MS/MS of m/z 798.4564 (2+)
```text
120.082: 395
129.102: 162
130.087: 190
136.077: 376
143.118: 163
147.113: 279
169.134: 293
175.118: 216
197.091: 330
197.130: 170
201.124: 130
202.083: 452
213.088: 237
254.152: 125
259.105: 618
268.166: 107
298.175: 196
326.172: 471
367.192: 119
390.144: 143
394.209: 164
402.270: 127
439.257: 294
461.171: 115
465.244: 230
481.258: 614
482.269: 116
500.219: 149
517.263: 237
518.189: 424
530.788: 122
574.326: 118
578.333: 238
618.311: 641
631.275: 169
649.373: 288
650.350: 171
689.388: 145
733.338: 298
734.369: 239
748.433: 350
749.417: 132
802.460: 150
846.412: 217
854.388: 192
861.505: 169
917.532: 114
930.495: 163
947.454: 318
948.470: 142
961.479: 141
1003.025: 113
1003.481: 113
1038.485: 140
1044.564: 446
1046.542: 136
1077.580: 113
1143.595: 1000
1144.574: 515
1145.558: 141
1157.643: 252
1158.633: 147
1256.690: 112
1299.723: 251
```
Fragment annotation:
175.118,y1 +R
1044.564,y9
1157.643,y10 +L
213.088,b2 +(fo)-SP
326.172,b3 +I
439.257,b4 +L
298.175,a3
136.077,imm. Y
Putative peptide: (fo)-SPILLGSLAHQIYR
P(correct): 25%
Other candidates: S(fo)PILLGSLAHQIYR (confidence 5%); something else (confidence 70%)
The fragments leave the site open.
Observed mass: 1594.898 Da

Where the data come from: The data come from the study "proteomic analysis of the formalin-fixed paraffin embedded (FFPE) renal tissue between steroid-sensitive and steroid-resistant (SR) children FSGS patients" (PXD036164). Derived from Homo sapiens. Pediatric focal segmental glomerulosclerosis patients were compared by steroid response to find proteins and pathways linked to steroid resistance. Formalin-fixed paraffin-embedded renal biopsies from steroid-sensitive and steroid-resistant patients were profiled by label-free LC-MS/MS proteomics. FFPE sections deparaffinized (xylene, ethanol series), lysed/reduced/alkylated at 99°C, trypsin digested, C18 desalted; EASY-nLC 1200 C18 75 min gradient on Q Exactive HF-X, DDA, HCD. Protease: trypsin. Spectra were acquired by HCD fragmentation.